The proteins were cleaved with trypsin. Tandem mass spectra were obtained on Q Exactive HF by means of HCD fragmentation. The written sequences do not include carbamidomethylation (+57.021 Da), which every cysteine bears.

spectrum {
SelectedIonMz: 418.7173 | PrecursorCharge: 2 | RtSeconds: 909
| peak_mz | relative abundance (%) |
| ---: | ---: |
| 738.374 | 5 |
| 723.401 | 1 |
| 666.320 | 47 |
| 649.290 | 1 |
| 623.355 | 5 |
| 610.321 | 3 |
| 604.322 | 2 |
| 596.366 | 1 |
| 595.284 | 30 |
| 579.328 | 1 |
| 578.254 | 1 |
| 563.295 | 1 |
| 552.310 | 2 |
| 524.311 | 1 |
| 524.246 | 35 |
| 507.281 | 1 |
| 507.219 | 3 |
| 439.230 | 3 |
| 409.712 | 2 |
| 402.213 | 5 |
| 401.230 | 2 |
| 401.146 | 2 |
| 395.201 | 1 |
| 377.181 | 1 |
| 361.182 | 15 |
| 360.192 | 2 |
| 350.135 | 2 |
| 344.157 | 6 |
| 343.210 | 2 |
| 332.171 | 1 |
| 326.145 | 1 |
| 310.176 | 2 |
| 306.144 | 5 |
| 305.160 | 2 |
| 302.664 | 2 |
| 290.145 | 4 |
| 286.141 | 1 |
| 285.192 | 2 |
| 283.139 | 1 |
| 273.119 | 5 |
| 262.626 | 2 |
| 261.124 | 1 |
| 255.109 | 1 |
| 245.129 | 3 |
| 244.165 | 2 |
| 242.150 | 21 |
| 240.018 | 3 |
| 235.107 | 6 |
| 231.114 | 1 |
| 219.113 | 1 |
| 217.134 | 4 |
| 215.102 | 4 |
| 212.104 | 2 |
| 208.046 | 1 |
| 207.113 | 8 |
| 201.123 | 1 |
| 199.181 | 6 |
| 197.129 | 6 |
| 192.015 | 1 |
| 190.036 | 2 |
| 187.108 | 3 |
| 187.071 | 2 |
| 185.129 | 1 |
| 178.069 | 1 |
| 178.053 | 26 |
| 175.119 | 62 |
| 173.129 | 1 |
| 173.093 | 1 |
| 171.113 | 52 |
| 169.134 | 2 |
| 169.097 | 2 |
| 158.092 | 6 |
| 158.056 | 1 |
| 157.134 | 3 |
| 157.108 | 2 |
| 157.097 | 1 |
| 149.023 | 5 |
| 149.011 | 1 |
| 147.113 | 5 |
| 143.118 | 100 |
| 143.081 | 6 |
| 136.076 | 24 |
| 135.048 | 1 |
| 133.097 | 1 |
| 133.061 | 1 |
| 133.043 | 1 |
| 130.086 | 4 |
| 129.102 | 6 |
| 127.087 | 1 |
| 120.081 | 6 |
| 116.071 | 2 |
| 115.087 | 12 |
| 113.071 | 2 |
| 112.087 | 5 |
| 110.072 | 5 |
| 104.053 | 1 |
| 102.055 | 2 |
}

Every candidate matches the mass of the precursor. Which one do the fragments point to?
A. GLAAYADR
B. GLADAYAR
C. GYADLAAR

Selected: A, GLAAYADR.

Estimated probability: 99%
Identified fragments:
immonium R-NH3: 112.087
internal AA-CO: 115.087
immonium Y: 136.076
internal AA: 143.081
a2: 143.118
y1-H2O: 157.108
internal LA-CO: 157.134
y1-NH3: 158.092
b2: 171.113
y1: 175.119
internal LA: 185.129
internal AD: 187.071
internal AY-CO: 207.113
internal AY: 235.107
b3: 242.150
y4^2+: 262.626
y2-NH3: 273.119
y2: 290.145
internal AAY: 306.144
y3-NH3: 344.157
internal YAD: 350.135
y3: 361.182
internal AAYA: 377.181
precursor-H2O^2+: 409.712
y4-NH3: 507.219
y4: 524.246
y5-NH3: 578.254
y5: 595.284
y6-NH3: 649.290
y6: 666.320